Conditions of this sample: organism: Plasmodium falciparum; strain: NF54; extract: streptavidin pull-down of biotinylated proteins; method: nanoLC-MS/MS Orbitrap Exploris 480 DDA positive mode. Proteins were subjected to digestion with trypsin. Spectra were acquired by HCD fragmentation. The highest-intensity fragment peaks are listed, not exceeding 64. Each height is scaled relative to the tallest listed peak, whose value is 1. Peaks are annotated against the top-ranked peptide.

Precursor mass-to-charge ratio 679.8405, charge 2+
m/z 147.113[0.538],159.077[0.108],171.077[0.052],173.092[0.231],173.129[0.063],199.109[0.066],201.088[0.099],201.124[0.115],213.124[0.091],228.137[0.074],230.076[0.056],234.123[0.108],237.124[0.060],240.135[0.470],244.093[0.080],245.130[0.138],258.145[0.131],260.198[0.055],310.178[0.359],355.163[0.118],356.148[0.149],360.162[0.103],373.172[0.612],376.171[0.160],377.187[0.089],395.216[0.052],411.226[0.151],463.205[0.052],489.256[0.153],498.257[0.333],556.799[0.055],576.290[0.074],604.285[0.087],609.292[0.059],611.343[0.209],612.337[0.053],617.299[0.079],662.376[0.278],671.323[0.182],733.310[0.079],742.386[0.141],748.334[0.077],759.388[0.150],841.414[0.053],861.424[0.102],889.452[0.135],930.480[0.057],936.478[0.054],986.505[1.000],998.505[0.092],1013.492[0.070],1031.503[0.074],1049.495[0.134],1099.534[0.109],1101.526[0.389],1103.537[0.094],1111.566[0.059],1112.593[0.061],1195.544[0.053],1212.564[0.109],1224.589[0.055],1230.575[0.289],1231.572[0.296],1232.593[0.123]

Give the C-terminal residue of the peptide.
Residue: lysine (K).

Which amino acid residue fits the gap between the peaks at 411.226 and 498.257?
The gap is 87.031, which matches serine (S), residue mass 87.032.

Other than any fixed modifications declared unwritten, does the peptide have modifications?
The answer is no.

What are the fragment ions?
| m/z | ion |
|---|---|
| 147.113 | y1 |
| 310.178 | y2 |
| 411.226 | y3 |
| 498.257 | y4 |
| 611.343 | y5 |
| 742.386 | y6 |
| 889.452 | y7 |
| 986.505 | y8 |
| 1101.526 | y9 |
| 1230.575 | y10 |
| 258.145 | b2 |
| 373.172 | b3 |
| 617.299 | b5 |
| 748.334 | b6 |
| 861.424 | b7 |
| 1049.495 | b9 |
| 1212.564 | b10 |
| 240.135 | b2-H2O |
| 355.163 | b3-H2O |
| 356.148 | b3-NH3 |
| 1031.503 | b9-H2O |
| 1195.544 | b10-NH3 |
| 671.323 | prec-NH3++ |
| 173.129 | int LS-CO |
| 201.124 | int LS |
| 245.130 | int PF |
| 376.171 | int PFM |
| 489.256 | int PFML |
| 576.290 | int PFMLS |
| 1231.572 | y10 iso1 |

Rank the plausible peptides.
KEDPFMLSTYK (prob. 0.99)